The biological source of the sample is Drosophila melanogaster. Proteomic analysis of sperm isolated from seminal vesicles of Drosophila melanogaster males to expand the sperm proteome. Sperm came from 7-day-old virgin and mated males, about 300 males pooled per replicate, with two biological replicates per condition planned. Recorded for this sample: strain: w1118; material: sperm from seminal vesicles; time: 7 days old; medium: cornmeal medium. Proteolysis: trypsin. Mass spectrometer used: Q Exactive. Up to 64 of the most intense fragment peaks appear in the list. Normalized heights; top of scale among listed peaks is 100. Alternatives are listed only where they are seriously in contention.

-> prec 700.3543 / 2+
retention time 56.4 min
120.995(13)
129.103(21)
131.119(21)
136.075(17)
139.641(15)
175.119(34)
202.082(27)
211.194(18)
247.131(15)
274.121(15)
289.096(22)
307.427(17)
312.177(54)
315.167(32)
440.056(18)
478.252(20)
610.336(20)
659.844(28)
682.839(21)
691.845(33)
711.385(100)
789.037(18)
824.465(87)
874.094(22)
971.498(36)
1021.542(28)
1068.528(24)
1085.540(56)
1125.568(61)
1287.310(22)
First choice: NSLNM[+15.9949]LTNALHR (probable)
Elemental formula: C57H98N20O19S
Calculated monoisotopic mass: 1398.7038 Da
Precursor error: -7.0 ppm
Matched intensity: 58%
Backbone bonds with an ion: 8 of 11
Marked peaks:
175.119 → y1
312.177 → y2
610.336 → y5
711.385 → y6
824.465 → y7
971.498 → y8
1085.540 → y9
202.082 → b2
315.167 → b3
1021.542 → y9-CH4SO
1068.528 → y9-NH3
691.845 → prec-NH3++